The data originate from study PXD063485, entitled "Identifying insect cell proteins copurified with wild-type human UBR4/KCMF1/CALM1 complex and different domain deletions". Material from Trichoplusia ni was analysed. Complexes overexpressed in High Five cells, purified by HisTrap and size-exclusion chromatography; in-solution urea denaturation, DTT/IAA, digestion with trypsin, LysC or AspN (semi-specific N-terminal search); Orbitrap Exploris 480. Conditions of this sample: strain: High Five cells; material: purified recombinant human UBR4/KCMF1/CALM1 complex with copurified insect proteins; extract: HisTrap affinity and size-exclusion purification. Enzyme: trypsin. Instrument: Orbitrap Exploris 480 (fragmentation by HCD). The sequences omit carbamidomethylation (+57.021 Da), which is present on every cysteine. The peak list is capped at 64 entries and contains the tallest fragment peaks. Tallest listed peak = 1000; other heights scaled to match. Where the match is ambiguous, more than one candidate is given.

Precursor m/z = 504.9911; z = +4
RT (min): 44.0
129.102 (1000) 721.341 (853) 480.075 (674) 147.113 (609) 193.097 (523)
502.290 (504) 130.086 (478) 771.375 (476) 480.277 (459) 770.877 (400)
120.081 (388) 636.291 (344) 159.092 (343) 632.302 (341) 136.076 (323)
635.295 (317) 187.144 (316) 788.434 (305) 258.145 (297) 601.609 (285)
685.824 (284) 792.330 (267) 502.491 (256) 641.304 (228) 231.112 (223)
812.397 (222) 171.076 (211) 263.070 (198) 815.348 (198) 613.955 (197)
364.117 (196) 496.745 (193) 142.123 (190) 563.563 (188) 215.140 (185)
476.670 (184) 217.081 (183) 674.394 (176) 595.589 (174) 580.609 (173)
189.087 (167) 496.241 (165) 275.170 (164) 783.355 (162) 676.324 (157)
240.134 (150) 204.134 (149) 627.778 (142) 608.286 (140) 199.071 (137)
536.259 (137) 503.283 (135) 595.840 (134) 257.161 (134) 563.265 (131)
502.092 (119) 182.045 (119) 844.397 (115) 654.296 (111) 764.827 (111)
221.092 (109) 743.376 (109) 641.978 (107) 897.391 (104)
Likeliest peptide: ITDM[Oxidation]VAVRHWCGGGGEQK (secure)
PTMs: oxidation on M4
Calculated mass: 2015.9306 Da
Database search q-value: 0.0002
Protein: Protein purity of essence (LOC113494523, A0A7E5VK81)
Protein positions: 2285-2302
Precursor neutral mass: 2015.935 Da
Peak labels:
y1-H2O: 129.102
y13²⁺: 721.341
y1: 147.113
y1-NH3: 130.086
y14²⁺ M+1: 771.375
y14²⁺: 770.877
y11²⁺: 636.291
Imm-W: 159.092
y7: 632.302
y17³⁺: 635.295
a2: 187.144
y2-NH3: 258.145
y16³⁺: 601.609
y12²⁺: 685.824
y8: 792.330
y15-CH4SO²⁺: 812.397
int(TDM[Oxidation]): 364.117
b2: 215.140
y2: 275.170
y11-NH3²⁺: 627.778
y2-H2O: 257.161
y15³⁺: 563.265
y15²⁺: 844.397